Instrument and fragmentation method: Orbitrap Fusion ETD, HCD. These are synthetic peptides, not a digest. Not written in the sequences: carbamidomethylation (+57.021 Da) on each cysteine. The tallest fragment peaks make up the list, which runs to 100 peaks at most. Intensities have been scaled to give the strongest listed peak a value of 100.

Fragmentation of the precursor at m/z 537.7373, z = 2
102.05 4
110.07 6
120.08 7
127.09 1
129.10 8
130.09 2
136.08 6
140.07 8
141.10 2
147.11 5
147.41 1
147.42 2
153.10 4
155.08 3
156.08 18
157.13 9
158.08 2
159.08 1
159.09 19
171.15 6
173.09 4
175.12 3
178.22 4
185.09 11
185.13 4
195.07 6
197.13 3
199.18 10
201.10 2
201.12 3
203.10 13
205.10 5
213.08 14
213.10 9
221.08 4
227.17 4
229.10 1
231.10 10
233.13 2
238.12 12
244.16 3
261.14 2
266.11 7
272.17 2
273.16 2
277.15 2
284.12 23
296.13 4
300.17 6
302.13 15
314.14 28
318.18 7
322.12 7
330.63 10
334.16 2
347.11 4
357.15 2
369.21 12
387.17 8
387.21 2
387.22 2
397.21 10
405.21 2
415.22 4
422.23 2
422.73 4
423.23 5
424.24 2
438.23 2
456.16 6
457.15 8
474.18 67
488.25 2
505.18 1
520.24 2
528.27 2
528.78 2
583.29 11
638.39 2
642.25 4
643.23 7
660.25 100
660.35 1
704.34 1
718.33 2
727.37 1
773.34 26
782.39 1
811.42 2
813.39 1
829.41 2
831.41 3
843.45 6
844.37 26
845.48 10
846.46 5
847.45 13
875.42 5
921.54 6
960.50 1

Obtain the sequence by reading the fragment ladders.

The neutral mass calculated from the precursor m/z 537.7373 and charge 2+ is 1073.460 Da.

Take water plus a proton (19.018) as the start and read the y series from the C-terminus:
y1 156.08: +137.06 = H
y2 213.10: +57.02 = G
y3 314.14: +101.04 = T
y4 474.18: +160.04 = C(+57.02)
y5 660.25: +186.07 = W
y6 773.34: +113.09 = L/I
y7 844.37: +71.03 = A
The whole peptide (MH+) lies 230.10 above the last y ion, matching maybe E + T, or M + V; order not shown

Take a proton (1.007) as the start and read the b series from the N-terminus:
b2 231.10: +230.09 = maybe E + T, or M + V; order not shown
b3 302.13: +71.03 = A
b4 415.22: +113.09 = L/I

Together the steps give [230.09 Da]ALWCTGH, with each open stretch written as its mass. Each L may be isoleucine.

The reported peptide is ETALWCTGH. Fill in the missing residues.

ET weighs 230.090, for the gap of 230.09.
The peptide's calculated mass is 1073.460 Da.

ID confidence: 0.99
Identified fragments: 156.08 y(1), 213.10 y(2), 314.14 y(3), 474.18 y(4), 660.25 y(5), 330.63 y(5)++, 773.34 y(6), 387.17 y(6)++, 844.37 y(7), 231.10 b(2), 302.13 b(3), 415.22 b(4), 296.13 y(3)-H2O, 456.16 y(4)-H2O, 642.25 y(5)-H2O, 284.12 b(3)-H2O, 397.21 b(4)-H2O, 583.29 b(5)-H2O, 102.05 a(1), 203.10 a(2), 387.22 a(4), 155.08 internal TA-H2O, 157.13 internal AL-CO, 159.08 internal TG, 173.09 internal TA, 185.13 internal AL, 272.17 internal LW-CO, 300.17 internal LW, 347.11 internal WC, 505.18 internal WCTG, 110.07 Imm-H, 159.09 Imm-W